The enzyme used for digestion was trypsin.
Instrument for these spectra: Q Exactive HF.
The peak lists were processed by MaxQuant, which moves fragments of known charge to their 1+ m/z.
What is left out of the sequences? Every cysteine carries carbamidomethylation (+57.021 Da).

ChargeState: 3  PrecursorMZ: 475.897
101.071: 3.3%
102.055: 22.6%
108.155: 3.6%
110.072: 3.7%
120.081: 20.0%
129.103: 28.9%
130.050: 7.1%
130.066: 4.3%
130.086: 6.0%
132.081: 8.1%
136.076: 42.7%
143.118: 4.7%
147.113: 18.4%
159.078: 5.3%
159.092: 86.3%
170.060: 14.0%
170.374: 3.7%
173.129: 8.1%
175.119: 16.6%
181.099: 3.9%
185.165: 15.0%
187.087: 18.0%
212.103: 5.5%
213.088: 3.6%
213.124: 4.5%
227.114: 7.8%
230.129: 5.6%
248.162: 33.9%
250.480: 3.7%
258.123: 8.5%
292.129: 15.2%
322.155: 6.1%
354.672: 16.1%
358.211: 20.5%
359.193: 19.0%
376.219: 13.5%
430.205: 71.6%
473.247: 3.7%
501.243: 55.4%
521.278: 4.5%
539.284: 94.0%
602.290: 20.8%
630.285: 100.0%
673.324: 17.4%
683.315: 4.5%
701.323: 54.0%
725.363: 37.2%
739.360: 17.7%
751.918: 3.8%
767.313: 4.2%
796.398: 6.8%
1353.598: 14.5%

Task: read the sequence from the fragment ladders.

The neutral mass is 1424.669 Da for the 3+ precursor at m/z 475.897.

y series, C-terminal end first, starting from the mass of water plus a proton (19.018):
y1 147.113: +128.095 = K
y2 248.162: +101.049 = T
y3 376.219: +128.057 = Q
y4 539.284: +163.065 = Y
y5 725.363: +186.079 = W
y6 796.398: +71.035 = A
Subtract the last y ion from the whole peptide (MH+): 629.28 = a stretch of undetermined residues

We read the b series from the N-terminus, starting from a proton (1.007):
b(n) 430.205: +429.198 = a stretch of undetermined residues
b(n) 501.243: +71.038 = A
b(n) 630.285: +129.042 = E
b(n) 701.323: +71.038 = A

Putting the steps together: [gap 429.198]AEAWYQTK. This is not a full sequence.

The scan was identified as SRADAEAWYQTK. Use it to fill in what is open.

SRAD accounts for the 429.198 gap (calc. 429.197).
The whole peptide comes to 1424.668 Da, against 1424.669 measured.

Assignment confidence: 0.99
Peak annotations: 101.07 imm Q | 102.06 imm E | 129.10 y1-H2O | 130.09 y1-NH3 | 136.08 imm Y | 147.11 y1 | 159.09 imm W | 227.11 b2-NH3 | 230.13 AW-CO internal | 248.16 y2 | 258.12 AW internal | 292.13 YQ internal | 354.67 y5-NH3(2+) | 358.21 y3-H2O | 359.19 y3-NH3 | 376.22 y3 | 430.21 b4 | 473.25 a5 | 501.24 b5 | 521.28 y4-H2O | 539.28 y4 | 602.29 a6 | 630.29 b6 | 673.32 a7 | 683.32 b7-H2O | 701.32 b7 | 725.36 y5 | 796.40 y6